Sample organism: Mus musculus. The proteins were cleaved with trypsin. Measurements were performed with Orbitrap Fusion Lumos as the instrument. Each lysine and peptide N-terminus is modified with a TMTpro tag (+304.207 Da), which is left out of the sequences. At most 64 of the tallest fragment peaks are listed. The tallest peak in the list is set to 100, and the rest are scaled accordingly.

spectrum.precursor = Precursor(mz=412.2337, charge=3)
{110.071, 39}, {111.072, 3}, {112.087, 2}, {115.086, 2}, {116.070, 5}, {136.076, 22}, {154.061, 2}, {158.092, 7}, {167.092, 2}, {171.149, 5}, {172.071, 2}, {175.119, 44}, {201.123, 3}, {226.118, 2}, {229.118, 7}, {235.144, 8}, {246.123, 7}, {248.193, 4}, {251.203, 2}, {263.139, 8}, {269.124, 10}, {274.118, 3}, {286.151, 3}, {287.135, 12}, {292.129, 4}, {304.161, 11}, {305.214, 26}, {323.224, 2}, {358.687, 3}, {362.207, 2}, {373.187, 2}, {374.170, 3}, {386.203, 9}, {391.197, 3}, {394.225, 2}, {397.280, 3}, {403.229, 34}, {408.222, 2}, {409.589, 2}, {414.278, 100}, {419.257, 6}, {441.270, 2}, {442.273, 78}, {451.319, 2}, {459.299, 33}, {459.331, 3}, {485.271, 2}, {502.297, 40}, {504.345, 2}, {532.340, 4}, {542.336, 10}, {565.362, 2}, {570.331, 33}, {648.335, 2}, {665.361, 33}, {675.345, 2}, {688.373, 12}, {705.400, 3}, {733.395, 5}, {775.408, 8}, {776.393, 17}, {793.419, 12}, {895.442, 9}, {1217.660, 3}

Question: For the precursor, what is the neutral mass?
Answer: That works out to 1233.679 Da: (m/z − 1.00728) × 3.

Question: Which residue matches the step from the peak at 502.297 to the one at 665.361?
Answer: They sit 163.064 apart, and that matches tyrosine (Y) (residue mass 163.063).

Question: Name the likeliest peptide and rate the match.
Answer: HQYVVER
Confidence: 99%

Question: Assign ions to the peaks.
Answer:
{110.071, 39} imm H, {111.072, 3} ?, {112.087, 2} imm R-NH3, {115.086, 2} ?, {116.070, 5} ?, {136.076, 22} imm Y, {154.061, 2} ?, {158.092, 7} y1-NH3, {167.092, 2} ?, {171.149, 5} ?, {172.071, 2} ?, {175.119, 44} y1, {201.123, 3} VE-CO internal, {226.118, 2} ?, {229.118, 7} VE internal, {235.144, 8} YV-CO internal, {246.123, 7} ?, {248.193, 4} ?, {251.203, 2} ?, {263.139, 8} YV internal, {269.124, 10} ?, {274.118, 3} ?, {286.151, 3} y2-H2O, {287.135, 12} y2-NH3, {292.129, 4} QY internal, {304.161, 11} y2, {305.214, 26} whole tag, {323.224, 2} ?, {358.687, 3} b3-NH3++, {362.207, 2} YVV internal, {373.187, 2} ?, {374.170, 3} ?, {386.203, 9} y3-NH3, {391.197, 3} QYV internal, {394.225, 2} ?, {397.280, 3} ?, {403.229, 34} y3, {408.222, 2} b4-NH3++, {409.589, 2} ?, {414.278, 100} a1, {419.257, 6} ?, {441.270, 2} ?, {442.273, 78} b1, {451.319, 2} ?, {459.299, 33} ?, {459.331, 3} ?, {485.271, 2} y4-NH3, {502.297, 40} y4, {504.345, 2} ?, {532.340, 4} ?, {542.336, 10} a2, {565.362, 2} ?, {570.331, 33} b2, {648.335, 2} y5-NH3, {665.361, 33} y5, {675.345, 2} ?, {688.373, 12} ?, {705.400, 3} a3, {733.395, 5} b3, {775.408, 8} y6-H2O, {776.393, 17} y6-NH3, {793.419, 12} y6, {895.442, 9} ?, {1217.660, 3} ?

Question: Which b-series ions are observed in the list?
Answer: b1, b2 and b3.